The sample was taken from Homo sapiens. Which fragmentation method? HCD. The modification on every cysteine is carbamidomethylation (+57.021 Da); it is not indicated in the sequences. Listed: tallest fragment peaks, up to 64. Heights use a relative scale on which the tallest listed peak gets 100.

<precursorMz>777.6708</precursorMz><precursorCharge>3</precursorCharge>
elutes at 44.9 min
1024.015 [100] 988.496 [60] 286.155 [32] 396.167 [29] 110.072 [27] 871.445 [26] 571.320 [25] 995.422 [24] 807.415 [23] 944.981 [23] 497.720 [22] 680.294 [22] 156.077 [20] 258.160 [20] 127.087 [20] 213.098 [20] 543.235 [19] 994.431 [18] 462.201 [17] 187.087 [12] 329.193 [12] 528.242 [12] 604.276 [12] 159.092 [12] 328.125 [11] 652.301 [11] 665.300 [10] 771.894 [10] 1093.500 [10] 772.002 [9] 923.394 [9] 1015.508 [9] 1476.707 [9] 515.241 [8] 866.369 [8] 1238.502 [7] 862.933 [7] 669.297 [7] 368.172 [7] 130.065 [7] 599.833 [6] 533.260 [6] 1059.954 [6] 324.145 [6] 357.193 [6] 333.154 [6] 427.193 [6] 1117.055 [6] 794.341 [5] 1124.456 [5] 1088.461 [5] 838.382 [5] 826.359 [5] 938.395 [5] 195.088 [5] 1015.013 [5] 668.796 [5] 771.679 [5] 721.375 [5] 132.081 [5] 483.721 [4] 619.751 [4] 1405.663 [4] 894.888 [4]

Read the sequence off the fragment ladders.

Neutral precursor mass: 2329.991 Da, from m/z 777.6708 at charge 3+.

In the y series, reading runs from the C-terminus and begins at water plus a proton (19.018):
y1 156.077: +137.059 = H
y2 213.098: +57.021 = G
y3 328.125: +115.027 = D
y4 427.193: +99.068 = V
y5 528.242: +101.049 = T
y6 665.300: +137.058 = H
y7 794.341: +129.041 = E
y9 938.395: +144.054 = possibly G + S
y10 995.422: +57.027 = G
y11 1124.456: +129.034 = E
y12 1238.502: +114.046 = N
The gap from the last y ion to the whole peptide (MH+) is 1092.50, which corresponds to residues not identified by this step

Reading from the N-terminal end, the b series starts at a proton (1.007):
b? 396.167: +395.160 = residues not identified by this step
b? 543.235: +147.068 = F
b? 680.294: +137.059 = H
b? 866.369: +186.075 = W
b? 923.394: +57.025 = G
b? 994.431: +71.037 = A
b? 1093.500: +99.069 = V

These singly charged ions give only part of the sequence: (395.160 Da)FHWGAVNEG(144.054 Da)EHTVDGH.

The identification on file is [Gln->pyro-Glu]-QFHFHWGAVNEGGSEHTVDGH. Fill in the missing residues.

The gap of 395.160 is [Gln->pyro-Glu]-QFH, calculated 395.159.
The gap of 144.054 is GS, calculated 144.053.
Peptide mass: 2329.989 Da (calculated).

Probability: 0.99
Assignments: H immonium = 110.072, y1 = 156.077, W immonium = 159.092, y2-18 = 195.088, y2 = 213.098, y6-18^2 = 324.145, y3 = 328.125, y6^2 = 333.154, a3 = 368.172, b3 = 396.167, y4 = 427.193, b7^2 = 462.201, b8^2 = 497.720, a4 = 515.241, y5 = 528.242, b4 = 543.235, b10^2 = 604.276, y12^2 = 619.751, a5 = 652.301, y6 = 665.300, b11^2 = 668.796, b11^2 iso1 = 669.297, b5 = 680.294, parent-17^3 = 772.002, y7 = 794.341, y16^2 = 826.359, a6 = 838.382, b6 = 866.369, y17^2 = 894.888, b7 = 923.394, y9 = 938.395, b8 = 994.431, y10 = 995.422, b19^2 = 1059.954, b20^2 = 1088.461, b9 = 1093.500, y11 = 1124.456, y12 = 1238.502